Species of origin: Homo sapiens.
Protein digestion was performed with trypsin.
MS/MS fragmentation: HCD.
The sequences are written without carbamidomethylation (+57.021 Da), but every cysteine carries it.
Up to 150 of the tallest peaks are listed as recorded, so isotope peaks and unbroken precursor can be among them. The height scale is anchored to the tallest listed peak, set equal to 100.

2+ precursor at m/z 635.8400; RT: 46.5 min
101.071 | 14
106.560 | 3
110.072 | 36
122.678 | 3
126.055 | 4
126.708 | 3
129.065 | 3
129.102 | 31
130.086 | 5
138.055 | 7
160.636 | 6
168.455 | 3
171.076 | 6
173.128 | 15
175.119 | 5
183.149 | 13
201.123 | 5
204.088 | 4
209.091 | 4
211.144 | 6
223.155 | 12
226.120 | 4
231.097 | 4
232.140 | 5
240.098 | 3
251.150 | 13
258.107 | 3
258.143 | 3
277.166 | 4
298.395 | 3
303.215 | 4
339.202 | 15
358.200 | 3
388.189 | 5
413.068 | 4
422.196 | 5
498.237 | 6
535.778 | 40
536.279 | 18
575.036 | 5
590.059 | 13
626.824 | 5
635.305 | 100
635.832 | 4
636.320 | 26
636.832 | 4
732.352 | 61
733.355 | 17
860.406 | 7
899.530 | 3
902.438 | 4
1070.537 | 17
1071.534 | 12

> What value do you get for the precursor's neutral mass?
(m/z − 1.00728) × 2 = 1269.665 Da.

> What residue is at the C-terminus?
The residue is arginine (R).

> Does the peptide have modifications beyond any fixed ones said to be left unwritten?
No modification to report.

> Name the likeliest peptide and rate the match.
#1 VTPLQPHHEGR, 90%

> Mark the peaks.
101.071	imm Q
110.072	imm H
173.128	a2
175.119	y1
183.149	internal-PL-28
201.123	b2
211.144	internal-PL
226.120	internal-QP
232.140	y2
339.202	internal-PLQ
422.196	y7-17(2+)
498.237	y4
535.778	y9(2+)
536.279	y9(2+) isotope
626.824	precursor-18(2+)
635.832	precursor(2+)
732.352	y6
733.355	y6 isotope
860.406	y7
1070.537	y9
1071.534	y9 isotope

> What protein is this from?
Protein SPMIP7 (SPMIP7, A4D263), residues 192 to 202.